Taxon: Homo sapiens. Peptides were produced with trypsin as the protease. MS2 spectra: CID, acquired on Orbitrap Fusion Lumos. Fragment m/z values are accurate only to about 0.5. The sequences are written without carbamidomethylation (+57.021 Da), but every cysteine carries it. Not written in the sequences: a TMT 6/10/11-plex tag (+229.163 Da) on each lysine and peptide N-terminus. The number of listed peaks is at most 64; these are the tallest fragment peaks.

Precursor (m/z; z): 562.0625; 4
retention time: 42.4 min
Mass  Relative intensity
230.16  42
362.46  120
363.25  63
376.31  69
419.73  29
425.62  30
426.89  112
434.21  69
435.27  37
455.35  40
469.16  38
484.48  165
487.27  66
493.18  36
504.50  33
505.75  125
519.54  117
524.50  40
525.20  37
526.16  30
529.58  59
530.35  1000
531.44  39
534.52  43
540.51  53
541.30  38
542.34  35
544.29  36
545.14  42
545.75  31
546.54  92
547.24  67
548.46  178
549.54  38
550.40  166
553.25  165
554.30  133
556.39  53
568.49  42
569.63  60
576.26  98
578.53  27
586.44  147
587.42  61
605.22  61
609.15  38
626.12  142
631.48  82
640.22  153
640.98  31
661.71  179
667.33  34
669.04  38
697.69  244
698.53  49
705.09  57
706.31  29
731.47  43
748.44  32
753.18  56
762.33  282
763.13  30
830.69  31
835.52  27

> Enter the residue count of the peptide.
It has 18 residues.

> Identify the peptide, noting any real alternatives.
AVSVHEDQLQAPAERPLR (very high)

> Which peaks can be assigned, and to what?
362.46 -> b5++ | 426.89 -> b6++ or y11+++ | 484.48 -> b7++ | 487.27 -> b3+ | 519.54 -> y9++ | 548.46 -> b8++ | 576.26 -> y10++ | 586.44 -> b4+ | 587.42 -> b4+ isotope | 640.22 -> y11++ | 697.69 -> y12++ | 762.33 -> y13++